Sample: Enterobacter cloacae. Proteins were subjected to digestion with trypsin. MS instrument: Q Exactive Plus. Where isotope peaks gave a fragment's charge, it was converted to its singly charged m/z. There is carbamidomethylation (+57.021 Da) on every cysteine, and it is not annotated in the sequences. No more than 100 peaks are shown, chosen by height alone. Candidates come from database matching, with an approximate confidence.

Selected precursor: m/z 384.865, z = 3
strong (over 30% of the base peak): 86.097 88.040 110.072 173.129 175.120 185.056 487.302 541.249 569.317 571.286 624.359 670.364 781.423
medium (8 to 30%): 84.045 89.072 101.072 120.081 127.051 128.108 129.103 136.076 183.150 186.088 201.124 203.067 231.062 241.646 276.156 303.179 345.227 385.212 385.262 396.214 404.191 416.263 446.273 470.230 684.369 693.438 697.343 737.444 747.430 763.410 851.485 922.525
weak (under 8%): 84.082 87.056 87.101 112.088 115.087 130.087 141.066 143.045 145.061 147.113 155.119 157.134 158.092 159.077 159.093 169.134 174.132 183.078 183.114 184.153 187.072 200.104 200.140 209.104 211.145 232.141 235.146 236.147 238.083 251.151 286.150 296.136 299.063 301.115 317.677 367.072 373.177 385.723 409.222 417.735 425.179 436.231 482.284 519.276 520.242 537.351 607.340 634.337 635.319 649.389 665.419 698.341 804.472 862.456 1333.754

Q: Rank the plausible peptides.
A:
- DDANIHAIQR (confidence 99%)

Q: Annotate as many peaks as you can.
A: Imm-Q-NH3 at 84.045, Imm-L/I at 86.097, Imm-N at 87.056, Imm-L/I 13C at 87.101, a1+ at 88.040, Imm-Q at 101.072, Imm-H at 110.072, Imm-R-NH3 at 112.088, y1-NH3+ at 158.092, y1+ at 175.120, a2+ at 203.067, b2+ at 231.062, y2-NH3+ at 286.150, internal DAN at 301.115, y2+ at 303.179, y3+ at 416.263, y7-NH3++ at 417.735, internal ANIH at 436.231, y4+ at 487.302, y9++ at 519.276, y5+ at 624.359, y6+ at 737.444, y7+ at 851.485, y8+ at 922.525

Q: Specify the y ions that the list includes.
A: y1, y2, y3, y4, y5, y6, y7, y8 and y9.

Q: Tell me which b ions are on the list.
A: b2.

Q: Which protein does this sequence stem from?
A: Phosphoheptose isomerase (gmhA, A0AB37VF05), residues 23 to 32; the same sequence is also encoded elsewhere (other genes: 1).